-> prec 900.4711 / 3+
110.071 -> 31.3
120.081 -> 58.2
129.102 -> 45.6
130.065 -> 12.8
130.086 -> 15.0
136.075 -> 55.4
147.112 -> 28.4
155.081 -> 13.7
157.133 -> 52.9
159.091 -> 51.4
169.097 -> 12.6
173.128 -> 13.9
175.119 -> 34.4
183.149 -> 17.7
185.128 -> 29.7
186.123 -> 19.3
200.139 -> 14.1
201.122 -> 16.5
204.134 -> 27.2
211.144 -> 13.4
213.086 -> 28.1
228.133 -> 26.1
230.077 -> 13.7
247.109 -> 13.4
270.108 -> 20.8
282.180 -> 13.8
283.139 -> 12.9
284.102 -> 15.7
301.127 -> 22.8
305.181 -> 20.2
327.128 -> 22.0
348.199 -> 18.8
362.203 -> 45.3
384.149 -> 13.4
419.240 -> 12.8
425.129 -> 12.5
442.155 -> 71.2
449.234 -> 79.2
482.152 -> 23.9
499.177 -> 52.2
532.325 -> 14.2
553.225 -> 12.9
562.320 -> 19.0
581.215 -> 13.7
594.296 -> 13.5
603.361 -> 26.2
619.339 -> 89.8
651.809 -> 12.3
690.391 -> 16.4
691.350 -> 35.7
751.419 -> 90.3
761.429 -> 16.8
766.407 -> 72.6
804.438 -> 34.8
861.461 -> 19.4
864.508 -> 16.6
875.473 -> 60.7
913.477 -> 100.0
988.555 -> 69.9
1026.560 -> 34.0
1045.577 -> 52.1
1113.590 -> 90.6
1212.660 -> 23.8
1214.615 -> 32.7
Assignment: ALPLHASANIGVNNDVSIFFGLSGTGK
Confidence in the match: 80%
Not ruled out: ALPLHASANIGPDNDVSIFFGLSGTGK via the M+1 peak, probability 5%
Fragment matches, taking the likeliest candidate: Imm-H at 110.071 | Imm-F at 120.081 | y1-H2O at 129.102 | y1-NH3 at 130.086 | y1 at 147.112 | a2 at 157.133 | int SI-CO at 173.128 | int LP-CO at 183.149 | b2 at 185.128 | y2-H2O at 186.123 | int NI-CO at 200.139 | int SI at 201.122 | y2 at 204.134 | int LP at 211.144 | int NI at 228.133 | int ND at 230.077 | b3 at 282.180 | y3 at 305.181 | int PLH at 348.199 | y4 at 362.203 | int PLHA at 419.240 | y5 at 449.234 | b5 at 532.325 | y6 at 562.320 | b6 at 603.361 | y7 at 619.339 | b7 at 690.391 | b8 at 761.429 | y8 at 766.407 | b9 at 875.473 | y9 at 913.477 | b10 at 988.555 | y10 at 1026.560 | b11 at 1045.577 | y11 at 1113.590 | y12 at 1212.660

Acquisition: Material from Prorocentrum donghaiense was analysed. Sample conditions: material: cells (field phytoplankton); setting: coastal sea, dinoflagellate bloom area; extract: tryptic peptides, high-pH reversed-phase fraction. Protein digestion was performed with trypsin. Instrument used: Q Exactive HF. Fragmentation used: HCD.